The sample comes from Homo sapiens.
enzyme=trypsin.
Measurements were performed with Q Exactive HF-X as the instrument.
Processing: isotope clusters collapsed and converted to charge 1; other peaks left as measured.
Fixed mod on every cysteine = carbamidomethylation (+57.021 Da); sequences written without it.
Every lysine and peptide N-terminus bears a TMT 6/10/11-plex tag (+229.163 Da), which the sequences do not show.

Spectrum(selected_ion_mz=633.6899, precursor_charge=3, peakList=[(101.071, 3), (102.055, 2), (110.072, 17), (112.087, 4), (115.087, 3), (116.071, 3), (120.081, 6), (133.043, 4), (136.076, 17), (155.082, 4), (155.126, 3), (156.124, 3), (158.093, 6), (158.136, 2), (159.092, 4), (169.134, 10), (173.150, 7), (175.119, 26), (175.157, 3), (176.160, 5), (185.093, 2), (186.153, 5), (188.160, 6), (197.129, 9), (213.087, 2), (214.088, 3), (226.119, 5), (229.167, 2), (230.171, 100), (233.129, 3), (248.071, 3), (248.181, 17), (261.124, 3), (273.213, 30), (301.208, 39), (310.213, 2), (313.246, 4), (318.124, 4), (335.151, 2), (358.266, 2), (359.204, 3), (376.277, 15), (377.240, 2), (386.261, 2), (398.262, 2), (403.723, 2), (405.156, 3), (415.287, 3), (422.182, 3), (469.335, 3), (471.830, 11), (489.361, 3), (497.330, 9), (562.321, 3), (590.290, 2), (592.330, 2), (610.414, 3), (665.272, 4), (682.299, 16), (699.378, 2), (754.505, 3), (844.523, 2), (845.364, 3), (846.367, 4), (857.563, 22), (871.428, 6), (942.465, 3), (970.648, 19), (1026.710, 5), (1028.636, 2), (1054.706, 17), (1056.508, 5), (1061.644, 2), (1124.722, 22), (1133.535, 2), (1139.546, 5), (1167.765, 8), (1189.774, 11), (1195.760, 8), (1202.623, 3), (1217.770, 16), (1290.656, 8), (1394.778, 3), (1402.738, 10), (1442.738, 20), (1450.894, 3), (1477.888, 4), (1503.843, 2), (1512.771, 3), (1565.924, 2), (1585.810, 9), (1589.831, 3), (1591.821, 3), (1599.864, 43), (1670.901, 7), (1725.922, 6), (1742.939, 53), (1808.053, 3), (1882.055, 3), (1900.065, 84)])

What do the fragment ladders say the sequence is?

Taking the precursor at m/z 633.6899 with its charge of 3+, we get a neutral mass of 1898.048 Da.

The y-ion series, read from the C-terminus, with a start of 19.018 (water plus a proton):
y1 175.119: +156.101 = R
y2 335.151: +160.032 = C(+57.02)
y3 422.182: +87.031 = S
y5 682.299: +260.117 = a gap that could be L/I + M(+15.99), or P + Y
y6 845.364: +163.065 = Y
y7 1202.623: +357.259 = K(+229.16)
y9 1402.738: +200.115 = a gap that could be L/I + S, or T + V
How far from the last y ion to MH+? 496.32 = an unresolved gap

b series, N-terminal residue first, counted from a proton (1.007):
b1 301.208: +300.201 = A with the terminal +229.16
b2 398.262: +97.054 = P
b3 497.330: +99.068 = V
b4 610.414: +113.084 = L/I
b6 1054.706: +444.292 = a gap that could be K(+229.16) + S
b7 1217.770: +163.064 = Y
b9 1477.888: +260.118 = a gap that could be L/I + M(+15.99), or P + Y
Delta (MH+ - H2O - last b): 403.16 = an unresolved gap

Across the two ladders, b 610.414 to the complement of y 1202.623: 87.03 = S

These steps get as far as APVLSKY{260.118}SCR, leaving the gaps open. Mass does not tell L from I, so L stands for either.

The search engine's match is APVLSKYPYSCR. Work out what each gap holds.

260.118 Da is PY, whose residues add up to 260.116.
The whole peptide comes to 1898.049 Da, against 1898.048 measured.

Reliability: 99%
Assignments:
y1: 175.119
y2: 335.151
y3: 422.182
y5: 682.299
y6: 845.364
y7: 1202.623
y9: 1402.738
b1: 301.208
b2: 398.262
b3: 497.330
b4: 610.414
b6: 1054.706
b7: 1217.770
b9: 1477.888
y1-NH3: 158.093
y2-NH3: 318.124
y3-NH3: 405.156
y5-NH3: 665.272
a1: 273.213
a3: 469.335
a6: 1026.710
a7: 1189.774
int PVL: 310.213
int PVLSK: 754.505
immonium R-NH3: 112.087
immonium C(cam): 133.043
immonium Y: 136.076
cleaved tag: 230.171